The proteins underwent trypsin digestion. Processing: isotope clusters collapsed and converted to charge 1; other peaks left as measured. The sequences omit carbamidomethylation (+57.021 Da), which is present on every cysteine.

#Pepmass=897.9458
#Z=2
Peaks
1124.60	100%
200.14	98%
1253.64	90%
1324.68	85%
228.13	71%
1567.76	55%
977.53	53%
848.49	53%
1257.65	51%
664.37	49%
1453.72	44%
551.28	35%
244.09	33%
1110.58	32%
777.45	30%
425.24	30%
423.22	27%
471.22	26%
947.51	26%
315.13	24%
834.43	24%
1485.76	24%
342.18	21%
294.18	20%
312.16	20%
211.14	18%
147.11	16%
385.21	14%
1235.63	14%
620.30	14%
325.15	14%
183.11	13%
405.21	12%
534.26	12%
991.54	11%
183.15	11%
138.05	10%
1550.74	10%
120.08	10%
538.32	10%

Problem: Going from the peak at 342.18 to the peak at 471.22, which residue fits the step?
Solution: Delta = 129.04; match: glutamate (E) (residue mass 129.04).

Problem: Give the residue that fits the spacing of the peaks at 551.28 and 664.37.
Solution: Observed difference: 113.09. Matching residue: leucine or isoleucine (L/I). Residue mass: 113.08.

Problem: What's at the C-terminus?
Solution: K, that is, lysine.

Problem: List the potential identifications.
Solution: NLNEAEFEALLQEFK (confidence 99%)

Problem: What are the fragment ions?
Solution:
120.08 immonium F
147.11 y1
200.14 a2
228.13 b2
244.09 internal NE
294.18 y2
315.13 internal NEA
325.15 b3-NH3
342.18 b3
405.21 y3-H2O
423.22 y3
471.22 b4
534.26 y4-NH3
551.28 y4
664.37 y5
777.45 y6
848.49 y7
977.53 y8
1124.60 y9
1235.63 y10-H2O
1253.64 y10
1324.68 y11
1453.72 y12
1550.74 y13-NH3
1567.76 y13

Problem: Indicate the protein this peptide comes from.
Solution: magnesium-protoporphyrin IX monomethyl ester (oxidative) cyclase (LOC104227011, A0A1U7WJK0, Nicotiana sylvestris), residues 84 to 98 (shared; other genes: 1).

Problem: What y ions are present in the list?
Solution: y1, y2, y3, y4, y5, y6, y7, y8, y9, y10, y11, y12 and y13.